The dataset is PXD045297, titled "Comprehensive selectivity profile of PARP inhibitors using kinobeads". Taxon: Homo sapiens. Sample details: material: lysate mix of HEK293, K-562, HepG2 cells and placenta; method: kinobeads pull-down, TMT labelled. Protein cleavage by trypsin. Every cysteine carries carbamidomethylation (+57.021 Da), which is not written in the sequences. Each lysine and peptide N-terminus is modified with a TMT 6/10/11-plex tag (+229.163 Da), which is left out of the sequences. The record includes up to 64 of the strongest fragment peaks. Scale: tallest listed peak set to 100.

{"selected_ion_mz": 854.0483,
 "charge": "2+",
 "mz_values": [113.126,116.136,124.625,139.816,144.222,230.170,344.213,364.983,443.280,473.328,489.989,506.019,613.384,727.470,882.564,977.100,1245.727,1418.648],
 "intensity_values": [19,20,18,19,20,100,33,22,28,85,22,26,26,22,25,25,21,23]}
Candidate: NVLGLVPQALPK
Probability: 90%
Also possible: -
Mods: only the fixed ones; Intensity explained: 54%; Cleavages seen: 5 of 11; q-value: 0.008; Protein match: Zinc finger protein 687 (ZNF687, Q8N1G0); Organism: Homo sapiens; Measured neutral mass: 1706.082 Da
Interpreted peaks:
- 230.17: whole tag
- 344.21: b1
- 443.28: b2
- 473.33: y2
- 613.38: b4
- 882.56: y6